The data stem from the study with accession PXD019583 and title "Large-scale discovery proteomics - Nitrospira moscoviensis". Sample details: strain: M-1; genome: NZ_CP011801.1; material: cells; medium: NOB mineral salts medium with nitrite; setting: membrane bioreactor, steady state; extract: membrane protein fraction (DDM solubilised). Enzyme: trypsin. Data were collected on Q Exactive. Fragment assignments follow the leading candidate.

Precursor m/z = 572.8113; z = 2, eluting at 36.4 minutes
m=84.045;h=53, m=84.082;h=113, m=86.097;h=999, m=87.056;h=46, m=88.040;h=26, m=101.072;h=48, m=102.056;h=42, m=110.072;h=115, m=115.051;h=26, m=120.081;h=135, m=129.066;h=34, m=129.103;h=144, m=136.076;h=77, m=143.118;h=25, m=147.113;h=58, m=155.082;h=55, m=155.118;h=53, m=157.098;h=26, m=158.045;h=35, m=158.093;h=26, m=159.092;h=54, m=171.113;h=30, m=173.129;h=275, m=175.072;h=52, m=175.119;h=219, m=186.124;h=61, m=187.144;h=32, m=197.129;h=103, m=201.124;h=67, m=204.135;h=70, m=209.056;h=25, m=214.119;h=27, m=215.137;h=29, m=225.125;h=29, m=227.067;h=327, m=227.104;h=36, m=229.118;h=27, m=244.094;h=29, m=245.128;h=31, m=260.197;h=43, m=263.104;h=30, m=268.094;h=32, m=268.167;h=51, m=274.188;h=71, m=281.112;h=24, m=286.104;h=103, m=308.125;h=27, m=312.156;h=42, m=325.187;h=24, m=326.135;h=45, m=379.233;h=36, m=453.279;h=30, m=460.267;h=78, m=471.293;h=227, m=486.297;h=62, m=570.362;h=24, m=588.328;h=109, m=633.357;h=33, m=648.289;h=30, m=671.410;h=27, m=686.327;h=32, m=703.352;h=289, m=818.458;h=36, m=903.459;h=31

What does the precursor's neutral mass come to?
By the relation M = (m/z − 1.00728) × 2, M is 1143.608 Da.

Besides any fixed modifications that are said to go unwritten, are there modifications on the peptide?
The answer is no.

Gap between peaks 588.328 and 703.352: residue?
Observed 115.024, residue mass 115.027, matched to aspartate (D).

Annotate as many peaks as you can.
* 175.12 = y1+ +R
* 274.19 = y2+ +V
* 460.27 = y3+ +W
* 588.33 = y4+ +Q
* 703.35 = y5+ +D
* 903.46 = y7+ +SI
* 158.09 = y1-NH3+
* 686.33 = y5-NH3+
* 225.13 = b2-NH3+
* 312.16 = b3-NH3+
* 101.07 = a1+
* 84.05 = immonium Q-NH3
* 86.10 = immonium L/I
* 88.04 = immonium D
* 159.09 = immonium W

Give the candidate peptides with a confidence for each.
QISIDQWVR
Conf.: 99%